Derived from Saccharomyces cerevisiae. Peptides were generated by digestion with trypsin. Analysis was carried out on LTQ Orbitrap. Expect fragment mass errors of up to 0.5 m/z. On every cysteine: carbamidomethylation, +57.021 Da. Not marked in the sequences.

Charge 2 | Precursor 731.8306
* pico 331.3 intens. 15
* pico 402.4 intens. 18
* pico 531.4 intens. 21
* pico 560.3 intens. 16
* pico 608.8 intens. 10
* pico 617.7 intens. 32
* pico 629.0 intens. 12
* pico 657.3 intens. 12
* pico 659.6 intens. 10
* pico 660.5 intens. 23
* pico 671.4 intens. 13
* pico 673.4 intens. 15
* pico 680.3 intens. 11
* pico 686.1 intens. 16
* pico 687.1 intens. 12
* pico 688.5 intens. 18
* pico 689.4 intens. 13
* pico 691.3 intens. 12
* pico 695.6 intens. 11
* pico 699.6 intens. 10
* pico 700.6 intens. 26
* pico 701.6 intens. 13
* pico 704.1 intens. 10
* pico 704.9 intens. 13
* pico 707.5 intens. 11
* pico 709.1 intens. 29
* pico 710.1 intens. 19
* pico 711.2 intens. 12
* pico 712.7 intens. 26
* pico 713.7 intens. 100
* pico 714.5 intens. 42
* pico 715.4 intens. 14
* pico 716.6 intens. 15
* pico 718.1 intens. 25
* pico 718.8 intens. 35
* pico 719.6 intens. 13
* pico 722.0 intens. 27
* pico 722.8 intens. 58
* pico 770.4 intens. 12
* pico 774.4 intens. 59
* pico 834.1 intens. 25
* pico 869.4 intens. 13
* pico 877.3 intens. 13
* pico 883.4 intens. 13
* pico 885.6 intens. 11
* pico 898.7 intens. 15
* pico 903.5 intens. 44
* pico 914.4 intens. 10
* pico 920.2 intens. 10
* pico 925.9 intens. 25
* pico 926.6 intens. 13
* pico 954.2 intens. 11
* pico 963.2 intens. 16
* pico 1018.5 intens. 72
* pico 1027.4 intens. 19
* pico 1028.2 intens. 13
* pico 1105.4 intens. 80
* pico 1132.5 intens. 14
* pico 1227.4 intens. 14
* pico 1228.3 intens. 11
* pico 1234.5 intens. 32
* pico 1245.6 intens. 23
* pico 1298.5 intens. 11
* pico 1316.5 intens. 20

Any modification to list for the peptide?
No modifications to list.

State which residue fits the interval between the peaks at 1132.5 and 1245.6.
Here the gap is 113.1, a match for leucine or isoleucine (L/I) with its residue mass of 113.1.

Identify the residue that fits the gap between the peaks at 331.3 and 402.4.
For a gap of 71.1, the match is alanine (A), with residue mass 71.0.

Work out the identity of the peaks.
| m/z | ion |
|---|---|
| 331.3 | y3 +LAK |
| 402.4 | y4 +A |
| 531.4 | y5 +E |
| 660.5 | y6 +E |
| 774.4 | y7 +N |
| 903.5 | y8 +E |
| 1018.5 | y9 +D |
| 1105.4 | y10 +S |
| 1234.5 | y11 +E |
| 617.7 | y11(2+) |
| 560.3 | b5 |
| 1132.5 | b10 |
| 1245.6 | b11 +L |
| 1316.5 | b12 +A |
| 671.4 | b6-H2O |
| 914.4 | b8-H2O |
| 1227.4 | b11-H2O |
| 1298.5 | b12-H2O |
| 722.8 | prec-H2O(2+) |
| 1228.3 | b11-H2O iso1 |

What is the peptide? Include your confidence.
1. LDESDENEEALAK, 0.99

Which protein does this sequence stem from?
U3 small nucleolar RNA-associated protein 16 (BUD21, Q08492), residues 141 to 153.

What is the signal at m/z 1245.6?
m/z: 1245.6 | Ion: b11 | Description: the first 11 residues (LDESDENEEAL), charge 1+

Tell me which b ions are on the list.
b5, b10, b11 and b12.